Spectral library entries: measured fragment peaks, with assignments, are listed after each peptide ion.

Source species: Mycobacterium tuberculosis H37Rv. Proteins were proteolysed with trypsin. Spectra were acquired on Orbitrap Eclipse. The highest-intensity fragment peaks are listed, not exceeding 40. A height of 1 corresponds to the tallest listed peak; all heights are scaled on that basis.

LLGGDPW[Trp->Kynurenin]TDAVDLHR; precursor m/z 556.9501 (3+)
115.087 = 0.023
119.049 = 0.063
120.081 = 0.155
136.075 = 0.344
146.060 = 0.024
174.055 = 0.022
175.119 = 0.071 (y1)
181.655 = 0.035
183.149 = 0.123
185.165 = 0.033
195.077 = 0.023
199.180 = 0.175 (a2)
201.123 = 0.069
211.144 = 0.052
227.176 = 0.043 (b2)
229.119 = 0.026
247.129 = 0.169
263.103 = 0.111
283.145 = 1.000
288.134 = 0.073
311.140 = 0.237
312.179 = 0.025 (y2)
394.198 = 0.052
425.263 = 0.059 (y3)
426.167 = 0.249
504.211 = 0.025 (int. DPW[Trp->Kynurenin]T)
540.289 = 0.071 (y4)
598.298 = 0.053 (y10-H2O++)
598.800 = 0.053 (y10-H2O++ 13C)
607.303 = 0.108 (y10++)
639.360 = 0.046 (y5)
656.411 = 0.158
710.397 = 0.095 (y6)
771.437 = 0.040
825.421 = 0.101 (y7)
902.479 = 0.123
926.471 = 0.146 (y8)
1015.561 = 0.042
1116.545 = 0.043 (y9)
1213.592 = 0.025 (y10)
Reliability: fairly high, 90%